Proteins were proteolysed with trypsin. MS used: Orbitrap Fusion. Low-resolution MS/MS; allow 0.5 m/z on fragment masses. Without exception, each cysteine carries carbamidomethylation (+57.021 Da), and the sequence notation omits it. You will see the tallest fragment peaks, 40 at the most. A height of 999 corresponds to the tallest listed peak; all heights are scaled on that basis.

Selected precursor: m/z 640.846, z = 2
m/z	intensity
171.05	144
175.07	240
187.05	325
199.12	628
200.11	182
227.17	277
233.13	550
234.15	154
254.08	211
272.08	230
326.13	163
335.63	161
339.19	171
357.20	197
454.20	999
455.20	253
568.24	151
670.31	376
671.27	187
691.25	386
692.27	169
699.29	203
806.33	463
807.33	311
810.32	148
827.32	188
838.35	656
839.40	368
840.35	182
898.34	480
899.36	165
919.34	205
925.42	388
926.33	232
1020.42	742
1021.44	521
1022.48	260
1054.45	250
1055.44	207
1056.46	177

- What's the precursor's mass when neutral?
  The m/z less the proton mass (1.00728), all multiplied by 2, is 1279.677 Da.

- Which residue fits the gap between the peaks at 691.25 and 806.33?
  The residue matching the gap of 115.08 is aspartate (D), residue mass 115.03.

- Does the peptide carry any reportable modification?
  No modifications to list.

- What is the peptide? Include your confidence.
  FITLDSQSTIR
Confidence in the match: near certain, 99%
Other possibilities: none in contention

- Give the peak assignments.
  1020.42 [y9] | 233.13 [a2] | 1021.44 [y9 iso1] | 806.33 [y7] | 691.25 [y6] | 807.33 [y7 iso1] | 175.07 [y1] | 919.34 [y8] | 692.27 [y6 iso1]

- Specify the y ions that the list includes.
  y1, y6, y7, y8 and y9.

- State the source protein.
  Transcriptional regulator, LysR family (Tery_2009, Q113R7), residues 199 to 209.

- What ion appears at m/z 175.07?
  m/z 175.07 is due to y1, that is, the last residue (R), charge 1+.

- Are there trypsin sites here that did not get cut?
  It has none.